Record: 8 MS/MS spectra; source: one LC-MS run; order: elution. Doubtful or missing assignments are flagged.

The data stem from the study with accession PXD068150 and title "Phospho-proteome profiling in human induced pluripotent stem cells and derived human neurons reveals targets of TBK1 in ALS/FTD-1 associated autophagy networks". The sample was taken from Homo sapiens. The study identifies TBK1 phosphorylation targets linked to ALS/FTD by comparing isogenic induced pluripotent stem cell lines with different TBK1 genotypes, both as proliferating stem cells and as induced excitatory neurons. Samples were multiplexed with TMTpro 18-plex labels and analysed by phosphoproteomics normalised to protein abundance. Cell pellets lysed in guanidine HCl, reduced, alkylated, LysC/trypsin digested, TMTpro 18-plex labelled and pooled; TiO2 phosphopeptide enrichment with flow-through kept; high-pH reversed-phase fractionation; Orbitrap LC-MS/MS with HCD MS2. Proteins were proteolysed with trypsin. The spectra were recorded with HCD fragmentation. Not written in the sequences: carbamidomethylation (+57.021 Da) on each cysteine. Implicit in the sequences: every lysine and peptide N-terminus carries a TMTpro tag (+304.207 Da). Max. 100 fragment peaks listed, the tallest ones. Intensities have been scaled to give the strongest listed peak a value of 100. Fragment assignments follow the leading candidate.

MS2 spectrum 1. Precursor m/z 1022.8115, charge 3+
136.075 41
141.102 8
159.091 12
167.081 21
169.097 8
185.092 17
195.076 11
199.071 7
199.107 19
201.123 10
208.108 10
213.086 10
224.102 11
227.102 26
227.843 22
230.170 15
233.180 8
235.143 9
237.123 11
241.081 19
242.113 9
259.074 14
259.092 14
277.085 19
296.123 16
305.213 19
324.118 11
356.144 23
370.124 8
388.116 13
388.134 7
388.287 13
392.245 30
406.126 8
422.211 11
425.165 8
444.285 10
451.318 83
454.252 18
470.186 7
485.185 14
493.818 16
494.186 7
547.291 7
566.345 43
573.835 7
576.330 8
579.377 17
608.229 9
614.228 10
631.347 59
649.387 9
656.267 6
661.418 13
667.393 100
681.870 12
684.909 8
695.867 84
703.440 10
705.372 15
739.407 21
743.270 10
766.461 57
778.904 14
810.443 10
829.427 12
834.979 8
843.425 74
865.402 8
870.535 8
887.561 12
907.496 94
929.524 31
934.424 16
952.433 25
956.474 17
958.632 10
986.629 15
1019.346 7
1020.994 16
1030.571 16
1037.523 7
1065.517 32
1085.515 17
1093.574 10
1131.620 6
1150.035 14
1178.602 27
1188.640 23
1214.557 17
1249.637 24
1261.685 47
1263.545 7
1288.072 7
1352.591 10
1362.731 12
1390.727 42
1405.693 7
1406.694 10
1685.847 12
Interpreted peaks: W immonium (159.091) | tag ion (305.213) | PEE internal (356.144) | b1 (392.245) | y1 (451.318) | y5++ (454.252) | PEEN internal (470.186) | y6++ (547.291) | b3 (576.330) | y2 (579.377) | PEENW internal (656.267) | b4 (705.372) | y3 (739.407) | y4 (810.443) | b5 (865.402) | y5 (907.496) | b6-H2O (934.424) | b6 (952.433) | a7 (1037.523) | b7 (1065.517) | y6 (1093.574) | b8 (1178.602) | b9 (1249.637) | b11-H3PO4 (1405.693) | b11-H3PO4 iso1 (1406.694)
Leading candidate: SPSECSLIASS[+79.9663]PEENWPACQK with an M+1 precursor (0.80); else SPSECSLIAS[+79.9663]SPEENWPACQK with an M+1 precursor (0.20)
Observed mass: 3065.413 Da (M+1 peak)

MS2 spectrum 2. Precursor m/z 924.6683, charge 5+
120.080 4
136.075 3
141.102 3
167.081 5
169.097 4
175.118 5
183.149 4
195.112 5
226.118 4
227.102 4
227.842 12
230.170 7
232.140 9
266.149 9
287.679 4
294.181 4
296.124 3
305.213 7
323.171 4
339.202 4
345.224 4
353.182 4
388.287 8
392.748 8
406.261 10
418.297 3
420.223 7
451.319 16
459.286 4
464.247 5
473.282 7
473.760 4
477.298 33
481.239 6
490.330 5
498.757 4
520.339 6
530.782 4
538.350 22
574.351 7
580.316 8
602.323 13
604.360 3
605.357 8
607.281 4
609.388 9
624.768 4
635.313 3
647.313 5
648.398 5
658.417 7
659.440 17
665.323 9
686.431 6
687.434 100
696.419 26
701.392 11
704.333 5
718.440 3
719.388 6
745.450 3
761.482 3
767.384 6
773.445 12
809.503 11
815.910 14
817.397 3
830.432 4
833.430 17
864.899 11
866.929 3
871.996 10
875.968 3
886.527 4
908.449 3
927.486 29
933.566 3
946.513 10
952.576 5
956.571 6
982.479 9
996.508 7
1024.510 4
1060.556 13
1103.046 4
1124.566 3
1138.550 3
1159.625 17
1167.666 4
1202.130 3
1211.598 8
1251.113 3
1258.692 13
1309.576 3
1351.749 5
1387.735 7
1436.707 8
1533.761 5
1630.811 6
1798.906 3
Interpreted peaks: AP-CO internal (141.102) | AP internal (169.097) | y1 (175.118) | PP internal (195.112) | PQ internal (226.118) | PE internal (227.102) | y2 (232.140) | PPA internal (266.149) | tag ion (305.213) | PPQ internal (323.171) | PLQ internal (339.202) | y3 (345.224) | PPAS internal (353.182) | b1 (406.261) | PPPQ internal (420.223) | b2-H2O (459.286) | y8++ (464.247) | y4 (473.282) | b2 (477.298) | PPASQ internal (481.239) | GK internal (490.330) | y9-H3PO4++ (498.757) | b3 (574.351) | y5 (602.323) | N[+0.9840]GK internal (605.357) | PPPQSQ internal (635.313) | GKPA internal (658.417) | a4 (659.440) | b4 (687.434) | y6 (701.392) | LN[+0.9840]GK internal (718.440) | y14-H3PO4++ (767.384) | y15-H3PO4++ (815.910) | y7 (830.432) | y15++ (864.899) | y8 (927.486) | b7 (952.576) | y9-H3PO4 (996.508) | y10-H3PO4 (1124.566) | b9 (1167.666) | y20-H3PO4++ (1202.130) | y11-H3PO4 (1211.598) | y20++ (1251.113) | y11 (1309.576) | b11-H3PO4 (1351.749) | y13-H3PO4 (1436.707) | y14-H3PO4 (1533.761) | y15-H3PO4 (1630.811) | y17-H3PO4 (1798.906)
Leading candidate: TAPLPPASQT[+79.9663]TPLQM[+15.9949]ALN[+0.9840]GKPAPPPQSQS[+79.9663]PEVEQLGR (0.80); else TAPLPPASQTT[+79.9663]PLQM[+15.9949]ALNGKPAPPPQSQS[+79.9663]PEVEQLGR with an M+1 precursor (0.05)
Observed mass: 4618.305 Da

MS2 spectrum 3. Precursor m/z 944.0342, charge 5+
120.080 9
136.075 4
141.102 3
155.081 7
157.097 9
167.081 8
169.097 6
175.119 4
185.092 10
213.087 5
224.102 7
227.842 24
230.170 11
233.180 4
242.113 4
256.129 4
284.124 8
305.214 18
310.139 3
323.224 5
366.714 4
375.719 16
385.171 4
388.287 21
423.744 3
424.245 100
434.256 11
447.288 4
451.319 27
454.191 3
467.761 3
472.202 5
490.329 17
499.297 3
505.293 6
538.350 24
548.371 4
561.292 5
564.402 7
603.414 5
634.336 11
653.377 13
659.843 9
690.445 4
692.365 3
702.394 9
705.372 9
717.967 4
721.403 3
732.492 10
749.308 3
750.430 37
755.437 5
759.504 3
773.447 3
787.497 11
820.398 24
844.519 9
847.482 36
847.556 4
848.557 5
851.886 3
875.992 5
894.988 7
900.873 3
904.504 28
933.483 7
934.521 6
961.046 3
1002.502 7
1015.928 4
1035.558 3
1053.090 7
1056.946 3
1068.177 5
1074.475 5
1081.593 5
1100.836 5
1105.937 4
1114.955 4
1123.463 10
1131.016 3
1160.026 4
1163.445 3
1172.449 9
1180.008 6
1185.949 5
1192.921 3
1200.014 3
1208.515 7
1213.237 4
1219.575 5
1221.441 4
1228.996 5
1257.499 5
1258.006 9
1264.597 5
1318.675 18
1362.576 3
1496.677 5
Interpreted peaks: F immonium (120.080) | Y immonium (136.075) | GP internal (155.081) | PS-CO internal (157.097) | PS-H2O internal (167.081) | PS internal (185.092) | PD internal (213.087) | GPS-H2O internal (224.102) | GPS internal (242.113) | PGE internal (284.124) | tag ion (305.214) | PPD internal (310.139) | y4-H2O++ (366.714) | y4++ (375.719) | PGET internal (385.171) | y5++ (424.245) | b1 (434.256) | y1 (451.319) | y6++ (467.761) | PGETS internal (472.202) | GK internal (490.329) | b2 (505.293) | y2 (538.350) | LGK internal (603.414) | b3 (634.336) | y3 (653.377) | y10++ (659.843) | SLGK internal (690.445) | y15+++ (702.394) | b4 (705.372) | y16+++ (721.403) | y4 (750.430) | PSLGK internal (787.497) | b5 (820.398) | y5 (847.482) | y11++ (875.992) | y12++ (904.504) | b6 (933.483) | y6 (934.521) | y13++ (961.046) | b7-H3PO4 (1002.502) | y7 (1035.558) | y15++ (1053.090) | y16++ (1081.593) | b17-H3PO4++ (1172.449) | b17++ (1221.441) | b18-H3PO4++ (1228.996) | b19-H3PO4++ (1257.499) | b19-H3PO4++ iso1 (1258.006) | b9-H3PO4 (1264.597) | y10 (1318.675) | b9 (1362.576)
Leading candidate: EAEADLS[+79.9663]FDS[+79.9663]YHS[+79.9663]TQTDLGPSLGKPGETSPPDSK (0.25); else EAEADLS[+79.9663]FDSY[+79.9663]HS[+79.9663]TQTDLGPSLGKPGETSPPDSK (0.15); else EAEADLS[+79.9663]FDS[+79.9663]Y[+79.9663]HSTQTDLGPSLGKPGETSPPDSK (0.15); else EAEADLS[+79.9663]FDS[+79.9663]YHST[+79.9663]QTDLGPSLGKPGETSPPDSK (0.10)
Observed mass: 4715.135 Da

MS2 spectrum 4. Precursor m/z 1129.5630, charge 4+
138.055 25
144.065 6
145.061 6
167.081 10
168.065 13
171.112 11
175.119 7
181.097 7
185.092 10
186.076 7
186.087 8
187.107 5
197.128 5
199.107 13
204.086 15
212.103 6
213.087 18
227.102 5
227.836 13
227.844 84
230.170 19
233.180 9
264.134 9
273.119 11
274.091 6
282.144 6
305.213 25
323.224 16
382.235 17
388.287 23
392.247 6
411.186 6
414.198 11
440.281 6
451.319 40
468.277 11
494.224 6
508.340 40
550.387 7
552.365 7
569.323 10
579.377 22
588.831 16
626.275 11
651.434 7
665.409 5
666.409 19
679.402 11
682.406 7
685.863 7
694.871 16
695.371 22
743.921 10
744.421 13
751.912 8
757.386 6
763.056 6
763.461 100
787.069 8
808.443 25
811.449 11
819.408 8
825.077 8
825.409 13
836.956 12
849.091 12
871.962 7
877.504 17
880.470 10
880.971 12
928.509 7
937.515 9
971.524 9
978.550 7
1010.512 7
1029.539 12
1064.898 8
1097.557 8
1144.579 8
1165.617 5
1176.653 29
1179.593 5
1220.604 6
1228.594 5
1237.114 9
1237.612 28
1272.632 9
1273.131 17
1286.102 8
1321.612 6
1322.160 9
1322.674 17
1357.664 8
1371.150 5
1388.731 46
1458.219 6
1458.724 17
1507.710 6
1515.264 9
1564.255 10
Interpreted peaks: SG internal (145.061) | PS-H2O internal (167.081) | AV internal (171.112) | PT-H2O internal (181.097) | PS internal (185.092) | GQ internal (186.087) | VS internal (187.107) | PT internal (199.107) | NP internal (212.103) | PD internal (213.087) | SGQ internal (273.119) | tag ion (305.213) | y5++ (382.235) | PDPT internal (411.186) | PTTN internal (414.198) | a1 (440.281) | y1 (451.319) | b1 (468.277) | y2 (508.340) | b2 (569.323) | y3 (579.377) | y9++ (588.831) | PDPTTN internal (626.275) | y4 (666.409) | b6++ (679.402) | b3 (682.406) | y11-H2O++ (685.863) | y11++ (694.871) | y11++ iso1 (695.371) | b7++ (743.921) | b7++ iso1 (744.421) | y5 (763.461) | b8++ (808.443) | b4 (811.449) | b9++ (836.956) | y6 (877.504) | b12-H3PO4++ (971.524) | y7 (978.550) | y9 (1176.653) | b16-H3PO4++ (1179.593) | b16++ (1228.594) | b17-H3PO4++ (1237.114) | b17-H3PO4++ iso1 (1237.612) | b18-H3PO4++ (1272.632) | b18-H3PO4++ iso1 (1273.131) | b17++ (1286.102) | b18++ (1321.612) | b19-H3PO4++ (1322.160) | b19++ (1371.150) | y11 (1388.731) | b22-H3PO4++ (1458.219) | b22-H3PO4++ iso1 (1458.724)
Leading candidate: YTLENKEEGS[+79.9663]LSDTEADAVSGQLPDPTTNPSAGK with an M+1 precursor (0.45); else YTLENKEEGSLS[+79.9663]DTEADAVSGQLPDPTTNPSAGK with an M+1 precursor (0.45); else YTLENKEEGSLSDT[+79.9663]EADAVSGQLPDPTTNPSAGK with an M+1 precursor (0.05)
Observed mass: 4514.223 Da (M+1 peak)

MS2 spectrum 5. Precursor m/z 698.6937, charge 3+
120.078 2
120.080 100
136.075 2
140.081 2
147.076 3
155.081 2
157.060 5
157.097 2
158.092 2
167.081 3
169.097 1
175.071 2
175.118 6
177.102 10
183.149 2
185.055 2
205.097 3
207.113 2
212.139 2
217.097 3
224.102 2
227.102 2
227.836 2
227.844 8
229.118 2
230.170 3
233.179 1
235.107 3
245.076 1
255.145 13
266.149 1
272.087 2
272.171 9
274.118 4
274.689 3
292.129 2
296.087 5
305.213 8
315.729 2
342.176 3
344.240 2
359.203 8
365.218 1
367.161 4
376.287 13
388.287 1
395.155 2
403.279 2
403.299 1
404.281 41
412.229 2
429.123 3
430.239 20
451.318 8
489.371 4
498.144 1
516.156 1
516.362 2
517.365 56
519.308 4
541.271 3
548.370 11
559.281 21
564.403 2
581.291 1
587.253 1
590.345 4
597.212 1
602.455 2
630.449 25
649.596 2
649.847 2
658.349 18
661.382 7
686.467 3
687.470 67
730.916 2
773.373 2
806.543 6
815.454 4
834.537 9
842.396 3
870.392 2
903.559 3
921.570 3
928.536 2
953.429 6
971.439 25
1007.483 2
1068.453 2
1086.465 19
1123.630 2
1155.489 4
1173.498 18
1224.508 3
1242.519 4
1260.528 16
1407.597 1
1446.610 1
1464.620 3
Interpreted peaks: F immonium (120.080) | SS-CO internal (147.076) | S[-18.0106]D-CO internal (157.060) | y1-NH3 (158.092) | SS internal (175.071) | y1 (175.118) | GF-CO internal (177.102) | S[-18.0106]D internal (185.055) | GF internal (205.097) | y4-NH3++ (207.113) | FS-H2O internal (217.097) | VE internal (229.118) | FS internal (235.107) | DE internal (245.076) | y2-NH3 (255.145) | y2 (272.171) | GFS-H2O internal (274.118) | GFS internal (292.129) | tag ion (305.213) | y3-NH3 (342.176) | y3 (359.203) | a1 (376.287) | b1 (404.281) | y4-H2O (412.229) | DES[-18.0106]D internal (429.123) | y4 (430.239) | a2 (489.371) | b2 (517.365) | y5-H2O (541.271) | y5 (559.281) | y11++ (587.253) | a3 (602.455) | b3 (630.449) | y6 (658.349) | b4 (687.470) | y7 (773.373) | a5 (806.543) | b5 (834.537) | y8 (842.396) | b6-H2O (903.559) | b6 (921.570) | y9-H2O (953.429) | y9 (971.439) | y10-H2O (1068.453) | y10 (1086.465) | b8 (1123.630) | y11-H2O (1155.489) | y11 (1173.498) | y12-H2O (1242.519) | y12 (1260.528) | y13 (1407.597) | y14-H2O (1446.610) | y14 (1464.620)
Leading candidate: VLLGFSSDES[-18.0106]DVEASPR (0.90)
Elemental formula: C85[13C]7H145N21[15N]2O32
Precursor mass error: -0.4 ppm
Intensity explained: 82%
Cleavages seen: 16 of 16
Observed mass: 2093.059 Da

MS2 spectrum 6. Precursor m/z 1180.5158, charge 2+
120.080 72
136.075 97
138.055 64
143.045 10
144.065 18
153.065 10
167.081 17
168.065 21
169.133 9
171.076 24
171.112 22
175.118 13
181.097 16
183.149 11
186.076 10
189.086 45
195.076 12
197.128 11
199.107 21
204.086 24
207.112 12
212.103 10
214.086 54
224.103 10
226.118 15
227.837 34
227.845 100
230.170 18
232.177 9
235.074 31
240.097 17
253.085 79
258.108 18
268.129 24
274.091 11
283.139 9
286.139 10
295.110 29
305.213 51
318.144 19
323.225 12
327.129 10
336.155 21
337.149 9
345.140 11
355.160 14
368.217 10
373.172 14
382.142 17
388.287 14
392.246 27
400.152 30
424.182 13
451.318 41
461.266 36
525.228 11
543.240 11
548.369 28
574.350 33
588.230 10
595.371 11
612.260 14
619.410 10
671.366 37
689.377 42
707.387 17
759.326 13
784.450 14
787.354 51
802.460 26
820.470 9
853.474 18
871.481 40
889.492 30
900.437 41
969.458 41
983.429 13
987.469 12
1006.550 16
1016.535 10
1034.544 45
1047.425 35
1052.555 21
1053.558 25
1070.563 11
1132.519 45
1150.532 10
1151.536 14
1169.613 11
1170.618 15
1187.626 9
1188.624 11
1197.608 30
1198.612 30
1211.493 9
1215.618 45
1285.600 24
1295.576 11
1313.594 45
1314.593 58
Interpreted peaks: F immonium (120.080) | Y immonium (136.075) | y2-CH4SO (189.086) | y2-H2O (235.074) | y2 (253.085) | PTS-H2O internal (268.129) | PTS internal (286.139) | tag ion (305.213) | y3-CH4SO (336.155) | PTSS internal (373.172) | y3-H2O (382.142) | b1 (392.246) | y3 (400.152) | YYP internal (424.182) | b2-H3PO4 (461.266) | b3-H3PO4 (574.350) | y5 (588.230) | b4-H3PO4 (689.377) | b4 (787.354) | b5-H3PO4 (802.460) | b6-H3PO4 (889.492) | b5 (900.437) | b6-H2O (969.458) | y10-CH4SO (983.429) | b6 (987.469) | y10 (1047.425) | b7-H3PO4 (1052.555) | b7-H3PO4 iso1 (1053.558) | b7-H2O (1132.519) | b7 (1150.532) | b7 iso1 (1151.536) | b8-H3PO4 (1215.618) | a8 (1285.600) | b8-H2O (1295.576) | b8 (1313.594) | b8 iso1 (1314.593)
Leading candidate: SS[+79.9663]LDLSYYPTSSSTSFM[+15.9949]S (0.98)
Elemental formula: C93[13C]7H152N19[15N]2O40PS
Precursor mass error: +1.3 ppm
Intensity explained: 49%
Cleavages seen: 9 of 17
Observed mass: 2359.017 Da
Termini: one end was not made by the enzyme

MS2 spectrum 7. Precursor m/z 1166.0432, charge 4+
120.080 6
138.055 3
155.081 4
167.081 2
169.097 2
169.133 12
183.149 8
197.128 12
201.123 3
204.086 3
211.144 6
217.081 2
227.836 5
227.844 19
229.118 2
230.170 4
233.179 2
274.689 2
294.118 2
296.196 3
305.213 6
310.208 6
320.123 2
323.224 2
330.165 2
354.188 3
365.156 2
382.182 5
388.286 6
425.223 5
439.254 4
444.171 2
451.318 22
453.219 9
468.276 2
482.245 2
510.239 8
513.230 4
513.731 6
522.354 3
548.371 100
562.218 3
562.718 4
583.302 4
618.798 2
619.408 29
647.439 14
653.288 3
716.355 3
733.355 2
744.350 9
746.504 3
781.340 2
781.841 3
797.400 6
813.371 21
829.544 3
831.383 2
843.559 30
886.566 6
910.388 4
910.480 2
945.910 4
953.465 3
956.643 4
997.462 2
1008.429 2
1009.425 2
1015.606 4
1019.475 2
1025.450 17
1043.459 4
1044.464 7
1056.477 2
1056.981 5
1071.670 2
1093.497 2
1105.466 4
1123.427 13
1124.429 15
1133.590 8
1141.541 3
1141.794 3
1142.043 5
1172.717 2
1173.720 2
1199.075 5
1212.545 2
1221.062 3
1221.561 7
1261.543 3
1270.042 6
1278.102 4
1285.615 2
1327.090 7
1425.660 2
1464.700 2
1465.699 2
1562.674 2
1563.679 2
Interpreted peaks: tag ion (305.213) | y3++ (310.208) | y1 (451.318) | b1 (468.276) | y2 (522.354) | b2 (583.302) | y3 (619.408) | b4 (797.400) | y5 (829.544) | y6 (886.566) | b5 (910.480) | y7 (1015.606) | b15++ (1019.475) | b18++ (1199.075)
Leading candidate: YDVDLSLTTQDTEHDM[+15.9949]VISTS[+79.9663]PSGGS[+79.9663]EADIEGPLPAK with an M+1 precursor (0.20); else YDVDLSLTTQDTEHDM[+15.9949]VISTS[+79.9663]PS[+79.9663]GGSEADIEGPLPAK with an M+1 precursor (0.20); else YDVDLSLTTQDTEHDM[+15.9949]VIS[+79.9663]TS[+79.9663]PSGGSEADIEGPLPAK with an M+1 precursor (0.15); else YDVDLSLTTQDTEHDM[+15.9949]VIST[+79.9663]S[+79.9663]PSGGSEADIEGPLPAK with an M+1 precursor (0.10)
Observed mass: 4660.144 Da (M+1 peak)

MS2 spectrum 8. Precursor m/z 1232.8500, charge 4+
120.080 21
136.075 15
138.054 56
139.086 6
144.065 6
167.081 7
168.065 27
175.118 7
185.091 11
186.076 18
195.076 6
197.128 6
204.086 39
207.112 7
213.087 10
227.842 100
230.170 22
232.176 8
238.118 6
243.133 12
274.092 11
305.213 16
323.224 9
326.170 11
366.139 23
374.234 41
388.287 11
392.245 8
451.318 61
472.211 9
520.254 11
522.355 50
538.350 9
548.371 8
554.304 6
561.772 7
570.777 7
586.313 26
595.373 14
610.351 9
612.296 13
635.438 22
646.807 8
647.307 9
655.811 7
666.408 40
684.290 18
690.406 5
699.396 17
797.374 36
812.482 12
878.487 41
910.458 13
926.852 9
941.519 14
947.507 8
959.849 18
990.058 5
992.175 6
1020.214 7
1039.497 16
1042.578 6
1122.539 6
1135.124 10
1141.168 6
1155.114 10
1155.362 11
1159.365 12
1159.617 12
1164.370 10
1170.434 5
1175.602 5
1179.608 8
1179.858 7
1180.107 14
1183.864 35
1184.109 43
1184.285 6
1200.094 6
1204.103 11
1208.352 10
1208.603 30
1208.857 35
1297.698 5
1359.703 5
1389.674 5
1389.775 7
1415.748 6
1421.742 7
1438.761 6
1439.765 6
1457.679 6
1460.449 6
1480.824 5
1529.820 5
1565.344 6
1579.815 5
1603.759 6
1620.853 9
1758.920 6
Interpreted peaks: F immonium (120.080) | tag ion (305.213) | PDI internal (326.170) | y1 (451.318) | b1 (472.211) | y2 (538.350) | b3-H3PO4 (586.313) | y3 (595.373) | y4 (666.408) | b3 (684.290) | y8-H3PO4++ (690.406) | b4-H3PO4 (699.396) | b4 (797.374) | b5-H3PO4 (812.482) | y6 (878.487) | b5 (910.458) | b6-H3PO4 (941.519) | y7-H3PO4 (947.507) | y10-H3PO4++ (990.058) | y19+++ (992.175) | b6 (1039.497) | b7-H3PO4 (1042.578) | b7-H2O (1122.539) | precursor-H3PO4++++ (1208.352) | precursor-H3PO4++++ iso1 (1208.603) | precursor-H3PO4++++ iso2 (1208.857) | y16-H3PO4++ (1297.698) | y19-H3PO4++ (1438.761) | b10-H3PO4 (1457.679)
Leading candidate: S[+79.9663]PDILETT[+79.9663]SFQALSPANSQAESIKS[+79.9663]KS[+79.9663]PDAGSK (0.40); else S[+79.9663]PDILET[+79.9663]TSFQALSPANSQAESIKS[+79.9663]KS[+79.9663]PDAGSK (0.25); else S[+79.9663]PDILETTS[+79.9663]FQALSPANSQAESIKS[+79.9663]KS[+79.9663]PDAGSK (0.10); else S[+79.9663]PDILETTSFQALS[+79.9663]PANSQAESIKS[+79.9663]KS[+79.9663]PDAGSK (0.10)
Observed mass: 4927.371 Da